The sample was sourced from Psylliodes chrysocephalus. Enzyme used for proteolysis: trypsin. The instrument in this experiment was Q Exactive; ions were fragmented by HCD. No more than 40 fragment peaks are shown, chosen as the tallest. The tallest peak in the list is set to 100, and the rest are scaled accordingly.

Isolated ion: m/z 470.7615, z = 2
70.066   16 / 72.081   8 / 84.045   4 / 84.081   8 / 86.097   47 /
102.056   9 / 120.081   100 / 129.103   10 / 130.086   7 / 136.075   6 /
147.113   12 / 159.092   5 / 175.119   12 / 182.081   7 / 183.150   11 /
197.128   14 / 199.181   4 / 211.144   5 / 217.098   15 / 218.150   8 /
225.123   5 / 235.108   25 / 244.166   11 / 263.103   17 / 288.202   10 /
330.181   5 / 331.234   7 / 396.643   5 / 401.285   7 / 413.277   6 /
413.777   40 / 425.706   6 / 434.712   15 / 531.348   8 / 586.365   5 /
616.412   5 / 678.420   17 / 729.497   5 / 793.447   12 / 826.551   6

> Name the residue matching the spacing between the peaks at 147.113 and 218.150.
The peaks are 71.037 apart, matching alanine (A) with residue mass 71.037.

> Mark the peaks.
mz,ion
120.081,immonium F
86.097,immonium L/I
235.108,a2
263.103,b2
678.420,y6
793.447,y7
147.113,y1
129.103,y1-H2O
531.348,y5
218.150,y2
84.081,immonium K-NH3
130.086,y1-NH3
331.234,y3

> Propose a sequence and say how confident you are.
FDFSLLAK
Estimated probability: 99%

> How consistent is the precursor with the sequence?
Calculated m/z: 470.7606; error: +2.0 ppm.